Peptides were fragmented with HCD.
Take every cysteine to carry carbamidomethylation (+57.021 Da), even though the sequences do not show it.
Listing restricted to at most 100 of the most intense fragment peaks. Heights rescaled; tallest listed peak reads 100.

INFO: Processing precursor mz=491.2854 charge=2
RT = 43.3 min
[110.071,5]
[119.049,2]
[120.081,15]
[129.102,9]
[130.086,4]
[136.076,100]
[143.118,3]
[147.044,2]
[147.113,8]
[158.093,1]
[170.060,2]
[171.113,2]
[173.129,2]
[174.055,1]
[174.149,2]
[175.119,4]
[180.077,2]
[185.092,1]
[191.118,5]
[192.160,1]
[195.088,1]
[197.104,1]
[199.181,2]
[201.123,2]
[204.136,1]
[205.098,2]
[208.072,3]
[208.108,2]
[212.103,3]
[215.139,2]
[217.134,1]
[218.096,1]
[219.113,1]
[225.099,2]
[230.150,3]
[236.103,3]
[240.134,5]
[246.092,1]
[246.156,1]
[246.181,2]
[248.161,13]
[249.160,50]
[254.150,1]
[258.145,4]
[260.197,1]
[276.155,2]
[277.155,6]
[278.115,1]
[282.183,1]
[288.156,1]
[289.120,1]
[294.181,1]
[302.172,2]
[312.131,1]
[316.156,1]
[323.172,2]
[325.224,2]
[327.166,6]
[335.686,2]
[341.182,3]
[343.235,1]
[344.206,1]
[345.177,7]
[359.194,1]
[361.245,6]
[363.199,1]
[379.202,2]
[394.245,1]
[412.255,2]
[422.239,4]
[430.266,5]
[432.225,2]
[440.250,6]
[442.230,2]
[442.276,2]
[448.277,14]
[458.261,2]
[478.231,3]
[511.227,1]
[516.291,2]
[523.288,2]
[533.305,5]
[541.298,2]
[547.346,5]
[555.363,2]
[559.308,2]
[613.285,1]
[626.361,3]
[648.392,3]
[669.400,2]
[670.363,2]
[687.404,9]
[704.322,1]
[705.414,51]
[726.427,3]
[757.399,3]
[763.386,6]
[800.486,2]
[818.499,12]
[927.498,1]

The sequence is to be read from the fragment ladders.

The 2+ precursor ion, m/z 491.2854, has neutral mass 980.556 Da.

y ladder, starting at 19.018 for water plus a proton, read from the C-terminus:
y1 147.113: +128.095 = K
y2 248.161: +101.048 = T
y3 361.245: +113.084 = L/I
y4 448.277: +87.032 = S
y5 547.346: +99.069 = V
y6 648.392: +101.046 = T
y7 705.414: +57.022 = G
y8 818.499: +113.085 = L/I
Step from the last y ion to MH+: 163.06 = Y

The match is YLGTVSLTK (calculated mass 980.554 Da). Telling L from I takes more than these masses.

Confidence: 0.99
Annotated peaks: 129.102 y1-H2O, 130.086 y1-NH3, 136.076 Y immonium, 143.118 LG-CO internal, 147.113 y1, 171.113 LG internal, 173.129 TV-CO internal, 201.123 TV internal, 215.139 LT internal, 230.150 y2-H2O, 240.134 GTV-H2O internal, 248.161 y2, 249.160 a2, 258.145 GTV internal, 277.155 b2, 288.156 TVS internal, 302.172 SLT internal, 343.235 y3-H2O, 344.206 y7-H2O^2, 345.177 GTVS internal, 361.245 y3, 430.266 y4-H2O, 448.277 y4, 547.346 y5, 648.392 y6, 687.404 y7-H2O, 705.414 y7, 800.486 y8-H2O, 818.499 y8